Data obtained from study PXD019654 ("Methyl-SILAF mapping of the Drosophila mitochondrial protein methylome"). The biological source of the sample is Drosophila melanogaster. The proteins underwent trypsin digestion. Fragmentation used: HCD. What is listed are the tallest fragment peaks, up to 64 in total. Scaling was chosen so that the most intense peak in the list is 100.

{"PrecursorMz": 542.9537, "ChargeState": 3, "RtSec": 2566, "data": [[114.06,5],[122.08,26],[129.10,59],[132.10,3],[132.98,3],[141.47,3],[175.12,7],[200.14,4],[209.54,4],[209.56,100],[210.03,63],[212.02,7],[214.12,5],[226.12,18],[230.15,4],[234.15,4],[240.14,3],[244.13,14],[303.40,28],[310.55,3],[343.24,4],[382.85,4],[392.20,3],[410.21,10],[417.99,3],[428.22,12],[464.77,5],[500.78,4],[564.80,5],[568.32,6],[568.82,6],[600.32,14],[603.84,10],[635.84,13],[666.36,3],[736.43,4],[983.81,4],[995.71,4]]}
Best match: [Acetyl]-ADKAAAEKPAGRPM[Oxidation]R, 90%
Chemical formula: C67H115N23O22S
Monoisotopic mass: 1625.8308 Da
Precursor mass error: +5.2 ppm
Bond coverage: 6 of 14
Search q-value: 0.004
Protein: Reduction of Rh1, isoform A (roh, Q0E8X7)
Precursor neutral mass: 1625.839 Da
Identified fragments: 175.12 (y1); 464.77 (y8 2+); 564.80 (y10 2+); 600.32 (y11 2+); 635.84 (y12 2+); 114.06 (b1); 428.22 (b4); 736.43 (y7-CH4SO); 568.32 (y11-CH4SO 2+); 603.84 (y12-CH4SO 2+); 410.21 (b4-H2O); 568.82 (y11-CH4SO 2+ isotope)